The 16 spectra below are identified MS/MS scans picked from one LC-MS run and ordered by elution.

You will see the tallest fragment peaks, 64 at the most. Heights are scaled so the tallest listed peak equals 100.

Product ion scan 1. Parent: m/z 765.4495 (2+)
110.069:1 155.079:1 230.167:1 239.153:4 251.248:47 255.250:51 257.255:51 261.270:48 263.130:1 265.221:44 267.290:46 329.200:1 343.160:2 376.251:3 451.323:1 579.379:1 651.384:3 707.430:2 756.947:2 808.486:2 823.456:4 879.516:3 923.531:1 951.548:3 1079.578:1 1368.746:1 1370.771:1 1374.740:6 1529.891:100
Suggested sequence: [TMTpro]-AFQATQQK[TMTpro]
Est. probability: 0.90
Matched peaks: 1529.89 (p+), 823.46 (b5+), 651.38 (b3+), 879.52 (y5+), 376.25 (b1+), 808.49 (y4+), 756.95 (p-NH3++), 707.43 (y3+), 579.38 (y2+), 451.32 (y1+), 1079.58 (b7+)

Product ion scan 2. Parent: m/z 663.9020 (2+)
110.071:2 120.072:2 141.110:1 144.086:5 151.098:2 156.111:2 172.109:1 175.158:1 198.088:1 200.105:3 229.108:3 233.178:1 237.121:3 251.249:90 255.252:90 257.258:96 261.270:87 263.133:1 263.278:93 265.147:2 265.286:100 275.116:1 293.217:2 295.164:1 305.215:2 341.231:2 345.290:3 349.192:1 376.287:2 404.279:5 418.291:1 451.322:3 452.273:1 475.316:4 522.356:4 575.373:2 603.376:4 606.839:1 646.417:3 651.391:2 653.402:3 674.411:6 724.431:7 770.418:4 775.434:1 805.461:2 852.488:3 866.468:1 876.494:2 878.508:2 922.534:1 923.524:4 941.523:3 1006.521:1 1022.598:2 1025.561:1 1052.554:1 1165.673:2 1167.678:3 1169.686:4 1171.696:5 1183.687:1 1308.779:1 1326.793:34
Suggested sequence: [TMTpro]-VAQAMAK[TMTpro]
Est. probability: 0.90
Matched peaks: 1326.79 (p+), 724.43 (y4+), 674.41 (b4+), 404.28 (b1+), 522.36 (y2+), 923.52 (y6+), 475.32 (b2+), 603.38 (b3+), 451.32 (y1+), 646.42 (a4+), 852.49 (y5+), 653.40 (y3+), 575.37 (a3+), 305.22 (cleaved tag), 805.46 (b5+), 376.29 (a1+), 876.49 (b6+)

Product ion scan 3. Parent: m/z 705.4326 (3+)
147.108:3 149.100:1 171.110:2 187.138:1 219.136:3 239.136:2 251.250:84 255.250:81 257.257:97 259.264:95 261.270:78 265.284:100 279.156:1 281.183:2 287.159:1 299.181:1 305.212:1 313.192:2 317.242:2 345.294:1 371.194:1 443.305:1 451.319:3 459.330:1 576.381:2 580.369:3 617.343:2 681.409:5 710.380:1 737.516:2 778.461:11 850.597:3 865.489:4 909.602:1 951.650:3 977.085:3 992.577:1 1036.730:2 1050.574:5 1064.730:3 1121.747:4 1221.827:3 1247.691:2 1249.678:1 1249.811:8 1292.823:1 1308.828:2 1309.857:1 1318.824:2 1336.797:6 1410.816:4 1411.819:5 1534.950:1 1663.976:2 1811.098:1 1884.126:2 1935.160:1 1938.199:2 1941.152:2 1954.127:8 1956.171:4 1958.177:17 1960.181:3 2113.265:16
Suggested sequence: [TMTpro]-K[TMTpro]ITIGQSPTEK[TMTpro]
Est. probability: 0.90
Matched peaks: 778.46 (y4+), 1249.81 (b6+), 681.41 (y3+), 1050.57 (y7+), 1121.75 (b5+), 865.49 (y5+), 451.32 (y1+), 1064.73 (b4+), 951.65 (b3+), 580.37 (y2+), 850.60 (b2+), 1318.82 (b7-H2O+), 737.52 (b1+), 1247.69 (y9-NH3+), 1663.98 (b10+), 1036.73 (a4+), 305.21 (cleaved tag), 1534.95 (b9+)

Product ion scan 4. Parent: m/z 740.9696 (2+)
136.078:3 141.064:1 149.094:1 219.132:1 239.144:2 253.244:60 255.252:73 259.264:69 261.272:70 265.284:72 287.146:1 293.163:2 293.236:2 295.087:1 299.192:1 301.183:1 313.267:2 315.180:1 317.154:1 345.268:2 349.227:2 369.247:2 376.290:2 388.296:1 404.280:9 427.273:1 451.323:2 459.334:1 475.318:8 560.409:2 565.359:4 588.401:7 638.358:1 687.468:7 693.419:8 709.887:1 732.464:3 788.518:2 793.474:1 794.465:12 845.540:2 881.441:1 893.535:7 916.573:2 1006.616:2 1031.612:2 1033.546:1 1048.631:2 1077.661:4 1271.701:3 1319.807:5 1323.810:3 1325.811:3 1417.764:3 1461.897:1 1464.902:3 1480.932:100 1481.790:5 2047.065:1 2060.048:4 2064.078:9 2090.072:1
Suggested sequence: [TMTpro]-VALVTGANK[TMTpro]
Est. probability: 0.90
Matched peaks: 1480.93 (p+), 794.47 (y5+), 404.28 (b1+), 475.32 (b2+), 693.42 (y4+), 588.40 (b3+), 687.47 (b4+), 893.54 (y6+), 565.36 (y2+), 1077.66 (y8+), 916.57 (b7+), 788.52 (b5+), 1006.62 (y7+), 560.41 (a3+), 451.32 (y1+), 845.54 (b6+), 376.29 (a1+)

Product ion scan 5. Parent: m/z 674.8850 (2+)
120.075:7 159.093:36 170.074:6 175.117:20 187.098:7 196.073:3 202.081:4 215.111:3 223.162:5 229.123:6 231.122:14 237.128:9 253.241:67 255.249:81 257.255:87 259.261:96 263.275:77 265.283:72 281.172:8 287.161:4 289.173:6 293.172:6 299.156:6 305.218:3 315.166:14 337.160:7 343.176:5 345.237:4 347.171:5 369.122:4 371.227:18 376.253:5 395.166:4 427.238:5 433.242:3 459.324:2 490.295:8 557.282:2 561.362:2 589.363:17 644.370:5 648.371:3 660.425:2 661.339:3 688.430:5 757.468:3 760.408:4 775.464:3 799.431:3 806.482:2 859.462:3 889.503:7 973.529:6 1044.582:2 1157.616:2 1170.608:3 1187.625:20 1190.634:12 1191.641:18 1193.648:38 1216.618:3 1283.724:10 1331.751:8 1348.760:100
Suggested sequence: [TMTpro]-ANVVSNVWR
Est. probability: 0.90
Matched peaks: 1348.76 (p+), 159.09 (imm(W)), 175.12 (y1+), 589.36 (b3+), 490.30 (b2+), 889.50 (b6+), 973.53 (y8+), 376.25 (b1+), 688.43 (b4+), 760.41 (y6+), 775.46 (b5+), 661.34 (y5+), 859.46 (y7+), 561.36 (a3+), 1157.62 (b8-NH3+), 557.28 (y4-NH3+)

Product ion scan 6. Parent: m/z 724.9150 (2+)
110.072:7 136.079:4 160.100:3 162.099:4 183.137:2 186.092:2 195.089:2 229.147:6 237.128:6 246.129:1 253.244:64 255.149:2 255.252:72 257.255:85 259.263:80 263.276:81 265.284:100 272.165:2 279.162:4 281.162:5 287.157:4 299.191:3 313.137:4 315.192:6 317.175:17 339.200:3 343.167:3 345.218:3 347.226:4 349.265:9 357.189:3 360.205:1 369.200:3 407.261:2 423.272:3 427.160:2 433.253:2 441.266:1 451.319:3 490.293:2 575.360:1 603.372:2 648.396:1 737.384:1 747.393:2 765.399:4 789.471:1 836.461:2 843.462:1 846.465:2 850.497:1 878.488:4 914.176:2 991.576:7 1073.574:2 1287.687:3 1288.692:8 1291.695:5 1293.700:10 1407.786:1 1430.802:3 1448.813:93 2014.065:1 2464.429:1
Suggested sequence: [TMTpro]-AASGSSLLWPR
Est. probability: 0.90
Matched peaks: 1448.81 (p+), 991.58 (b8+), 878.49 (b7+), 765.40 (b6+), 255.15 (y2-NH3+), 1073.57 (y10+), 747.39 (b6-H2O+), 850.50 (a7+)

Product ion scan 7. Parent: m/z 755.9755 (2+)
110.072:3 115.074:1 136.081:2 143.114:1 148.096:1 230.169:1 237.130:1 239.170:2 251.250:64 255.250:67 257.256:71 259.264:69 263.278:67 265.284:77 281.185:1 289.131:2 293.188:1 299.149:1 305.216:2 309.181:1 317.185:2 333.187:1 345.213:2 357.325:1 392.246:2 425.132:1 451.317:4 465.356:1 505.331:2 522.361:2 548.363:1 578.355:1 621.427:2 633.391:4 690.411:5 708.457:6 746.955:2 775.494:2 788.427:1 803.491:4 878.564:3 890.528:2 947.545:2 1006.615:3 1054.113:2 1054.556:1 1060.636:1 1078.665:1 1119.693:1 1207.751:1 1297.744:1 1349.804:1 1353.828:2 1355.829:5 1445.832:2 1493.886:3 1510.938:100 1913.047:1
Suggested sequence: [TMTpro]-SLQGISGLK[TMTpro]
Est. probability: 0.90
Matched peaks: 1510.94 (p+), 708.46 (y4+), 690.41 (b4+), 803.49 (b5+), 451.32 (y1+), 633.39 (b3+), 878.56 (y6+), 1006.62 (y7+), 505.33 (b2+), 392.25 (b1+), 621.43 (y3+), 305.22 (cleaved tag), 775.49 (a5+), 947.55 (b7+), 890.53 (b6+), 1060.64 (b8+), 1119.69 (y8+)

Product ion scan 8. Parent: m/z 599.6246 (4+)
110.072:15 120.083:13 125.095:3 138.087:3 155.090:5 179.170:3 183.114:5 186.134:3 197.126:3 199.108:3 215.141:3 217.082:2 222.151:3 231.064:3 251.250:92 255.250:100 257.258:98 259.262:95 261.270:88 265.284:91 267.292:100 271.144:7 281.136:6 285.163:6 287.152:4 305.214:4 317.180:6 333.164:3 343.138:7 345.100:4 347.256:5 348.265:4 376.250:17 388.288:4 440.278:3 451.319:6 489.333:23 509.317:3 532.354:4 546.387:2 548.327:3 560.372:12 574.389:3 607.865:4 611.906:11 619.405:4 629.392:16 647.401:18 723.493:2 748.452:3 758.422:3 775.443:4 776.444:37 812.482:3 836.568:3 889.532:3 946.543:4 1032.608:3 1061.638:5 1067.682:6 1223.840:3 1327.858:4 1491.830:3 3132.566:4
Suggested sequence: [TMTpro]-AIASELGNLPELK[TMTpro]K[TMTpro]
Est. probability: 0.90
Matched peaks: 776.44 (b5+), 489.33 (b2+), 647.40 (b4+), 376.25 (b1+), 629.39 (b4-H2O+), 560.37 (b3+), 611.91 (y5++), 451.32 (y1+), 305.21 (cleaved tag), 619.41 (a4+), 946.54 (b7+), 889.53 (b6+), 748.45 (a5+)

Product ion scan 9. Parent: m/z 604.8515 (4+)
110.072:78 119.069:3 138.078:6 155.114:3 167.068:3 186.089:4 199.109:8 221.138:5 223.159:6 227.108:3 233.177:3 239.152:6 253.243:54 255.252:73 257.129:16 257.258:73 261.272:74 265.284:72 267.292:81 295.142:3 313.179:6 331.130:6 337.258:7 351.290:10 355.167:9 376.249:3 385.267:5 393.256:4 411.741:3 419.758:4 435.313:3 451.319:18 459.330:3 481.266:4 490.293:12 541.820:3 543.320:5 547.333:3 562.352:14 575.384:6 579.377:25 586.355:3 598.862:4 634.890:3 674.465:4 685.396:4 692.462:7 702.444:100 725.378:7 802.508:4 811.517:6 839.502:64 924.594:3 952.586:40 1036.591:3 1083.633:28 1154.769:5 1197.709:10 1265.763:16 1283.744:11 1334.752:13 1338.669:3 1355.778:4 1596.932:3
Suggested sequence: [TMTpro]-ANIVHLMLSSPEQIQK[TMTpro]
Est. probability: 0.99
Matched peaks: 702.44 (b4+), 110.07 (imm(H)), 839.50 (b5+), 952.59 (b6+), 1083.63 (b7+), 579.38 (y2+), 451.32 (y1+), 562.35 (y2-NH3+), 490.29 (b2+), 1283.74 (b9+), 692.46 (y3+), 575.38 (a3+), 802.51 (y4-H2O+), 598.86 (b8++), 376.25 (b1+), 924.59 (a6+), 586.36 (b3-NH3+), 411.74 (b5-NH3++)

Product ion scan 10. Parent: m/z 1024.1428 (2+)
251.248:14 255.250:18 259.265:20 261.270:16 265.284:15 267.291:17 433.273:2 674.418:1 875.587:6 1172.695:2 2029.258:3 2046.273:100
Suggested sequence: [TMTpro]-QQLQVTAVPTLLK[TMTpro]
Est. probability: 0.90
Matched peaks: 875.59 (y5+), 1172.70 (b8+), 433.27 (b1+), 674.42 (b3+)

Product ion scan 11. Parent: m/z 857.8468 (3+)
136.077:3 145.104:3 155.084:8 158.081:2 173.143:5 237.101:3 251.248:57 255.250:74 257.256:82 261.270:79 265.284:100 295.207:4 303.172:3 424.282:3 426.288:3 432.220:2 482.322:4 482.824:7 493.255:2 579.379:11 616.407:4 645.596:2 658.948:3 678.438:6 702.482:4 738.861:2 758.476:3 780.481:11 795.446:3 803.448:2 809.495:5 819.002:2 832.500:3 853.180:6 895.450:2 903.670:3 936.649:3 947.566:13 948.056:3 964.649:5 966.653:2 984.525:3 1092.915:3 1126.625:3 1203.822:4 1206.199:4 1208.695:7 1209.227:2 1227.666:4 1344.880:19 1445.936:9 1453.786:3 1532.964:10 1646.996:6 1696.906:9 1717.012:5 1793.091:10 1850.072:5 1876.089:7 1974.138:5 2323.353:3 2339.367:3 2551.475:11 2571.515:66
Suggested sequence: [TMTpro]-NK[TMTpro]LPGLITSMETVGAK[TMTpro]
Est. probability: 0.99
Matched peaks: 1344.88 (b7+), 947.57 (b12++), 579.38 (y3+), 1532.96 (b9+), 1445.94 (b8+), 482.82 (b3++), 1876.09 (b12-H2O+), 1647.00 (b10-NH3+), 678.44 (y4+), 964.65 (b3+), 1227.67 (y9+), 616.41 (b6++), 936.65 (a3+), 426.29 (b2++), 758.48 (b9-NH3++), 795.45 (y13-H2O++), 832.50 (b10++), 1126.63 (y8+)

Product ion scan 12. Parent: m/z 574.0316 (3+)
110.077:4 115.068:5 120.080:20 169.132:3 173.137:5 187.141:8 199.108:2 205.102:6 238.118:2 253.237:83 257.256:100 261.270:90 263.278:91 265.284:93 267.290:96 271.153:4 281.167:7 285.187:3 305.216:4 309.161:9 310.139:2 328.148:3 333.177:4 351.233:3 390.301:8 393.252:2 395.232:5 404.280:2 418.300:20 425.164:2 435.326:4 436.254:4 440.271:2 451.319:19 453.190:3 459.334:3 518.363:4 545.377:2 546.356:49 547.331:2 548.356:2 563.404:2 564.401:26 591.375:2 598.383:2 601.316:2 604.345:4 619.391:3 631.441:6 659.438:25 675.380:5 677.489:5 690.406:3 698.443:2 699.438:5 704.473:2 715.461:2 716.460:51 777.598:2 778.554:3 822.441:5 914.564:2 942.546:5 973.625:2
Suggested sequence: [TMTpro]-LQLGPETLLK[TMTpro]
Est. probability: 0.99
Matched peaks: 716.46 (b4+), 546.36 (b2+), 564.40 (y2+), 659.44 (b3+), 418.30 (b1+), 451.32 (y1+), 390.30 (a1+), 631.44 (a3+), 699.44 (b4-NH3+), 677.49 (y3+), 942.55 (b6+), 518.36 (a2+), 305.22 (cleaved tag), 328.15 (internal PET), 698.44 (b4-H2O+), 914.56 (a6+), 310.14 (internal PET-H2O)

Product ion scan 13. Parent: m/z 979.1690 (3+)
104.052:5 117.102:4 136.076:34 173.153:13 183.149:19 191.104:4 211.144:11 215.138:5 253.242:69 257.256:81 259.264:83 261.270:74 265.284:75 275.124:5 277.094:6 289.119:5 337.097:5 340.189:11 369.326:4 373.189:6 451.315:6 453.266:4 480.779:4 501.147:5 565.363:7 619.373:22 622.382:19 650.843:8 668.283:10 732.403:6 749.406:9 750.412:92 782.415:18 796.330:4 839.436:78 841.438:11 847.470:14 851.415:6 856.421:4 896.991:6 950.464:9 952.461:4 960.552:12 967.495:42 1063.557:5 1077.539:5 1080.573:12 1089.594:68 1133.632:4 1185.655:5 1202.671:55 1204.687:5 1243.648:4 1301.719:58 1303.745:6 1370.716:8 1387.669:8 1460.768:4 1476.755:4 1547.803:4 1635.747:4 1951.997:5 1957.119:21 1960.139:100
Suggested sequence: [TMTpro]-NLSMPLELVC[Carbamidomethyl]SSGYLQGC[Carbamidomethyl]GNK[TMTpro]
Est. probability: 0.99
Matched peaks: 750.41 (b4+), 839.44 (y5+), 1089.59 (b7+), 1202.67 (b8+), 967.50 (y6+), 136.08 (imm(Y)), 619.37 (b3+), 183.15 (internal PL-CO), 622.38 (y3+), 782.42 (y4+), 847.47 (b5+), 1080.57 (y7+), 960.55 (b6+), 211.14 (internal PL), 340.19 (internal PLE), 950.46 (y6-NH3+), 650.84 (y9++), 565.36 (y2+), 373.19 (internal LVC[Carbamidomethyl]), 732.40 (b4-H2O+), 451.32 (y1+), 1063.56 (y7-NH3+), 1185.66 (b8-NH3+), 1952.00 (b15-NH3+), 104.05 (imm(M)), 1243.65 (y8+)

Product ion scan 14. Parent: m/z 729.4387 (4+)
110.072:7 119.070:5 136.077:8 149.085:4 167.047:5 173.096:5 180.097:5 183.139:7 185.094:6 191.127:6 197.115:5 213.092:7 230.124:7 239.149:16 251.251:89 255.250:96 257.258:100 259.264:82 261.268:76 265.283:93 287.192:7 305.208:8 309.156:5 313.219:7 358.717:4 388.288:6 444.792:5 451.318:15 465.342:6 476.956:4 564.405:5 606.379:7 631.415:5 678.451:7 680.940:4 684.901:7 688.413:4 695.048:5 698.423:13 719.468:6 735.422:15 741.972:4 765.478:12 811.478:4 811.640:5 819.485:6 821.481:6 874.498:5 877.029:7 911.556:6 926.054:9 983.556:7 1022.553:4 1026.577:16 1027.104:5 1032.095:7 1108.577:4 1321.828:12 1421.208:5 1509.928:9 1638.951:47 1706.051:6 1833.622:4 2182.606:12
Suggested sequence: [TMTpro]-TSLETQK[TMTpro]LELVAEVSNLK[TMTpro]
Est. probability: 0.90
Matched peaks: 1638.95 (b9+), 735.42 (b4+), 451.32 (y1+), 765.48 (y4+), 926.05 (b11++), 1509.93 (b8+), 606.38 (b3+), 678.45 (y3+), 564.41 (y2+), 811.48 (b9-NH3++)

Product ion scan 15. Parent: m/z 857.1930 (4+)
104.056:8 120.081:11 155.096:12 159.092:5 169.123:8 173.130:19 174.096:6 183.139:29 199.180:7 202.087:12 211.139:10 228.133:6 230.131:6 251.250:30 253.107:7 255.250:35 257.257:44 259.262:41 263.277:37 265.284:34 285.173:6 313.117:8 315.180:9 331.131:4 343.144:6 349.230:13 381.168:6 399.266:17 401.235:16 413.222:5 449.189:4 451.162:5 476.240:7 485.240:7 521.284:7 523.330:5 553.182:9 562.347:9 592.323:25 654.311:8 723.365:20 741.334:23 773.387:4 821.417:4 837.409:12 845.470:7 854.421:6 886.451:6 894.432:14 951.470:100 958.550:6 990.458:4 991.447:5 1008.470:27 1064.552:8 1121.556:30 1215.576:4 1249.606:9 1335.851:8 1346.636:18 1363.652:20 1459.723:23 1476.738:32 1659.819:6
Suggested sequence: [TMTpro]-SEAMNGNLQNILSLLESNELPLSMNSFR
Est. probability: 0.99
Matched peaks: 951.47 (y8+), 1476.74 (b11+), 1121.56 (b8+), 1008.47 (b7+), 592.32 (b3+), 741.33 (y6+), 1459.72 (b11-NH3+), 723.37 (b4+), 1363.65 (b10+), 1346.64 (b10-NH3+), 894.43 (b6+), 837.41 (b5+), 120.08 (imm(F)), 1249.61 (b9+), 1064.55 (y9+), 654.31 (y5+), 476.24 (y8++), 521.28 (b2+), 854.42 (y7+), 228.13 (internal NL), 1659.82 (b13-NH3+), 991.45 (b7-NH3+), 990.46 (b7-H2O+)

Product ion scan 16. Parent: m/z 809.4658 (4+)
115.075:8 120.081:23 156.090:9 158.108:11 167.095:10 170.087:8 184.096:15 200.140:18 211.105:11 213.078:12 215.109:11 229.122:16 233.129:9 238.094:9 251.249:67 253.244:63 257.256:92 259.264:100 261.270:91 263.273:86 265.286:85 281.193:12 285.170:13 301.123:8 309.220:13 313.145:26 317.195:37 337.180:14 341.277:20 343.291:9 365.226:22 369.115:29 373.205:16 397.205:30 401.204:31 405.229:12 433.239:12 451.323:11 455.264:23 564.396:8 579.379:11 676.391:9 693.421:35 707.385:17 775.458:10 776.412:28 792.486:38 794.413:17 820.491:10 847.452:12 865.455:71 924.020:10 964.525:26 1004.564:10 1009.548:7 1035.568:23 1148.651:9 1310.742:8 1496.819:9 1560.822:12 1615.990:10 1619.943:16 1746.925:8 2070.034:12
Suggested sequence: [TMTpro]-TSVDSAVAINDLSVVVDLLNIVNQK[TMTpro]
Est. probability: 0.90
Matched peaks: 865.46 (b6+), 792.49 (y4+), 693.42 (y3+), 776.41 (b5-H2O+), 964.53 (b7+), 455.26 (internal IVNQ), 1035.57 (b8+), 707.39 (b4+), 794.41 (b5+), 847.45 (b6-H2O+), 1560.82 (b13-NH3+), 451.32 (y1+), 579.38 (y2+), 775.46 (y4-NH3+), 820.49 (y12-H2O++), 676.39 (y3-NH3+), 1148.65 (b9+)

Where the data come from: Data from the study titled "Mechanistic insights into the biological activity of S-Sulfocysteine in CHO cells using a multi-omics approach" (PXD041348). The analysed material came from Cricetulus griseus. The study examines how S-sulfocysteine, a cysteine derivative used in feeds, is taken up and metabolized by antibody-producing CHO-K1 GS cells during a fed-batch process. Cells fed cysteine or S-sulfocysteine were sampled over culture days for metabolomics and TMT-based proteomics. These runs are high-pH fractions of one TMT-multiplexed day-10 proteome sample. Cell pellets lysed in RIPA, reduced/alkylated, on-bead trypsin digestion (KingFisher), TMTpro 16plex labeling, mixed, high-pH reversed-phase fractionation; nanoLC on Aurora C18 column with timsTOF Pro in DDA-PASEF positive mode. Sample details: run type: fraction series; strain: CHO-K1 GS; material: cells; extract: tryptic peptides, high pH reversed-phase fraction; fraction: fraction 4. Peptides were produced with trypsin as the protease. Recorded on timsTOF Pro.